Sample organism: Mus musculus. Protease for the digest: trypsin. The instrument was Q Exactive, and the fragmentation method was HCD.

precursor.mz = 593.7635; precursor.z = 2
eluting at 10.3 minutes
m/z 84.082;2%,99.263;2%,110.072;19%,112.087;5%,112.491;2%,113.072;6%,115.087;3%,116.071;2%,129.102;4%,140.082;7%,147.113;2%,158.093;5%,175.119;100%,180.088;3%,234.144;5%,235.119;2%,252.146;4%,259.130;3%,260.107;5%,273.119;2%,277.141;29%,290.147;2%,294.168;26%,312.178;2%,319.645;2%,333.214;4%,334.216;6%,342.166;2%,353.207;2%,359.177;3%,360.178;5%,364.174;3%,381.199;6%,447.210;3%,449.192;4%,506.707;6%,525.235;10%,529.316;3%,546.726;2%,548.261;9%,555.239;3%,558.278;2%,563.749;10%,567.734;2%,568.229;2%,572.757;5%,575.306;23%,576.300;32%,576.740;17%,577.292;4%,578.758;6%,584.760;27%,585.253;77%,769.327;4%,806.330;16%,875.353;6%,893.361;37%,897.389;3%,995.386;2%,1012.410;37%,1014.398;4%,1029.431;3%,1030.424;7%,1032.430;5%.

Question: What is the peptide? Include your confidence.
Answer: HRSPC[+57.0215]MQDR
ID confidence: high

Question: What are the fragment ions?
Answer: 175.119 (y1), 585.253 (precursor-NH3++), 1012.410 (b8), 893.361 (y7), 277.141 (b2-NH3), 584.760 (precursor-H2O++), 294.168 (b2), 110.072 (H immonium), 806.330 (y6), 525.235 (y8++), 506.707 (b8++), 381.199 (b3), 875.353 (y7-H2O), 112.087 (R-NH3 immonium), 260.107 (internal MQ), 1032.430 (y8-NH3), 158.093 (y1-NH3), 449.192 (b7++), 769.327 (b6), 897.389 (b7), 364.174 (b3-NH3), 319.645 (b5++), 290.147 (y2), 995.386 (b8-NH3), 273.119 (y2-NH3), 353.207 (a3)